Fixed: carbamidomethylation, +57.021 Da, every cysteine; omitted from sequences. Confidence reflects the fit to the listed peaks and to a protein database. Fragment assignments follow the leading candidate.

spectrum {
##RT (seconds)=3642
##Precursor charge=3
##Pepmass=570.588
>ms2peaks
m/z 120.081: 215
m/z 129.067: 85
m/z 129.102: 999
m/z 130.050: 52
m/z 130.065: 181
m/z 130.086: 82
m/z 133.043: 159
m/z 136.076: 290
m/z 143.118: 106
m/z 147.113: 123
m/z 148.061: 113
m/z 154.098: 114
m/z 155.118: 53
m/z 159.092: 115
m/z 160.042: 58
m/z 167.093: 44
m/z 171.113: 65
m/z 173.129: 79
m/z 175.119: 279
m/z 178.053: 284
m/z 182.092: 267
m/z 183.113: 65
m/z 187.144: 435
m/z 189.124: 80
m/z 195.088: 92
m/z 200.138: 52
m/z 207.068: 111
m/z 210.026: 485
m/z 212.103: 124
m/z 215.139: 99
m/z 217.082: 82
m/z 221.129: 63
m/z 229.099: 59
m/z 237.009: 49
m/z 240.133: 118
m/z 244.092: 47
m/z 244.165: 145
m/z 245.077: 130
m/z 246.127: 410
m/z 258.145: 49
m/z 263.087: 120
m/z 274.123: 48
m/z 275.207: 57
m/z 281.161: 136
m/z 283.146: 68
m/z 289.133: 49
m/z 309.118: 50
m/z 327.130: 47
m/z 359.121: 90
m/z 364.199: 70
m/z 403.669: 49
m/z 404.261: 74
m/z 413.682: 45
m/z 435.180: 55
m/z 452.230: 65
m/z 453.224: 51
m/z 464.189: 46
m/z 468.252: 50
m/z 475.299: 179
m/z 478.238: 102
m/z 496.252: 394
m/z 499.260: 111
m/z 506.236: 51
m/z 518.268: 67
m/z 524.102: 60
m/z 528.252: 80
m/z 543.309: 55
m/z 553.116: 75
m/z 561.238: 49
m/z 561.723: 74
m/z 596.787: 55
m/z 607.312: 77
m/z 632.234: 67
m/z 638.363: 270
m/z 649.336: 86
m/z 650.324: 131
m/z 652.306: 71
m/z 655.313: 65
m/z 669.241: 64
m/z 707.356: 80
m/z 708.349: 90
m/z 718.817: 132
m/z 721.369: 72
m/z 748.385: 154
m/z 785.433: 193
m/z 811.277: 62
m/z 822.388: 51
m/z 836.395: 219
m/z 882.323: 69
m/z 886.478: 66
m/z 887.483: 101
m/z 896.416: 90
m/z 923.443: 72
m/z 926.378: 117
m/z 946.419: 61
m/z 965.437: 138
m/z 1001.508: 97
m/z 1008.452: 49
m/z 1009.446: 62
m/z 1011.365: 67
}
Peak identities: y1 = 147.113, y2 = 275.207, y5 = 650.324, y6 = 721.369, y7 = 836.395, y8 = 965.437, y10^2 = 596.787, y12^2 = 718.817, b2 = 274.123, b5 = 632.234, y1-18 = 129.102, y1-17 = 130.086, y11-18^2 = 652.306, a1 = 133.043, a2 = 246.127
Interpretation: CLDENLEDASQCKK (probable, 90%)
Elemental formula: C67H112N20O28S2
Calculated monoisotopic mass: 1708.7396 Da
Bonds covered: 9 of 13
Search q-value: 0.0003
Observed mass: 1708.742 Da

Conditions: Species in the dataset: Homo sapiens and Mus musculus. Enzymatic digestion was performed using trypsin. Source instrument: Q Exactive.